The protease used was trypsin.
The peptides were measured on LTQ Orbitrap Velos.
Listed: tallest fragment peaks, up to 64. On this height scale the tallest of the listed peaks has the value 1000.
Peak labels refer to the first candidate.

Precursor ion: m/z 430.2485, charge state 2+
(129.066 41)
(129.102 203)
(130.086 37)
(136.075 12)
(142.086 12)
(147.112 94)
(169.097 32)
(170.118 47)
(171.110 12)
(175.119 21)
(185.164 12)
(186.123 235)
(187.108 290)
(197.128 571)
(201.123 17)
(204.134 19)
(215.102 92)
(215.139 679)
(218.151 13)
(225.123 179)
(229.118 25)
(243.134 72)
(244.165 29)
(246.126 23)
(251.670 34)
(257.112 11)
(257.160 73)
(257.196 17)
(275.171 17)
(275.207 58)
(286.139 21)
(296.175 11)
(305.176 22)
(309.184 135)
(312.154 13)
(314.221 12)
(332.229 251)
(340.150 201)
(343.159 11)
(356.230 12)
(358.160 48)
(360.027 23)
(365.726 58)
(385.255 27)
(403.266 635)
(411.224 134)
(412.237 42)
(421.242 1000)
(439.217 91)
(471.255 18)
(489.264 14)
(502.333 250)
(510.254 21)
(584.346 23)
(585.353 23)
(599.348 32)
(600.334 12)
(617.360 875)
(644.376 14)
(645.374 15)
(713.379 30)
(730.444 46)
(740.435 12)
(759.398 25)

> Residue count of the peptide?
It has 8 residues.

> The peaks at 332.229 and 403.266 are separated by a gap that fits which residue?
gap=71.037; residue=alanine (A); residue mass=71.037

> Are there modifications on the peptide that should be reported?
None to report.

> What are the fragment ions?
mz,ion
147.112,y1
275.207,y2
332.229,y3
403.266,y4
502.333,y5
251.670,y5++
617.360,y6
309.184,y6++
730.444,y7
365.726,y7++
243.134,b2
358.160,b3
713.379,b7
129.102,y1-H2O
130.086,y1-NH3
257.196,y2-H2O
385.255,y4-H2O
599.348,y6-H2O
600.334,y6-NH3
225.123,b2-H2O
340.150,b3-H2O
439.217,b4-H2O
510.254,b5-H2O
215.139,a2
421.242,parent-H2O++
129.066,AG internal
186.123,GK internal
187.108,DV-CO internal
201.123,ID-CO internal
215.102,DV internal
229.118,ID internal
257.160,AGK internal
286.139,DVA internal
343.159,DVAG internal
356.230,VAGK internal

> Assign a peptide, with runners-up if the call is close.
1. EIDVAGKK	99%